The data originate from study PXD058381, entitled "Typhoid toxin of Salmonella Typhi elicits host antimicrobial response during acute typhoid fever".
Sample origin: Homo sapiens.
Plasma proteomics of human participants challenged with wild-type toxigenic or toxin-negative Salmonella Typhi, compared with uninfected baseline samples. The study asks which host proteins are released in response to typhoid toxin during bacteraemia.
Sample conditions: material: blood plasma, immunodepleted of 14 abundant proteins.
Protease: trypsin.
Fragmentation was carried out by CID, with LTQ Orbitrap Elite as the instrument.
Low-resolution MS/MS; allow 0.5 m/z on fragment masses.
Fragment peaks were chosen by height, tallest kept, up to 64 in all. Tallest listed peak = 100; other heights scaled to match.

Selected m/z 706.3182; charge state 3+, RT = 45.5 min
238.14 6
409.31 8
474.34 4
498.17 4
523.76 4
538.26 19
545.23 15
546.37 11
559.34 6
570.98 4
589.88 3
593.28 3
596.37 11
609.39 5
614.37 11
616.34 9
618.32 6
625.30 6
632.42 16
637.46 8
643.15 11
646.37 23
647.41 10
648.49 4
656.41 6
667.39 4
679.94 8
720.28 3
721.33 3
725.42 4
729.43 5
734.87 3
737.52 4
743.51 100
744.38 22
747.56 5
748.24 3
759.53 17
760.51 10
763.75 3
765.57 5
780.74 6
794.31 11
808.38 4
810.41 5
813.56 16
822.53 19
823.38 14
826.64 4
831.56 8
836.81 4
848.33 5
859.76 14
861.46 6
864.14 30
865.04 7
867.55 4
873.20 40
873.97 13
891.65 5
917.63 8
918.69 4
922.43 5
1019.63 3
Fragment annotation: y3 +PHR 409.31; y4 +E 538.26; y6 +AQ 737.52; y7 +A 808.38; y12(2+) 743.51; y13(2+) +T 794.31; y14(2+) +G 822.53; y15(2+) +T 873.20; y16(2+) +V 922.43; b5 474.34; b7 +GT 632.42; b8 +P 729.43; y14-18(2+) 813.56; y15-18(2+) 864.14; b7-18 614.37; b12-18(2+) 646.37
Best match: ATTVTGTPC(triox)QDWAAQEPHR
Confidence: leaning
Runners-up: none found
Neutral mass: 2115.933 Da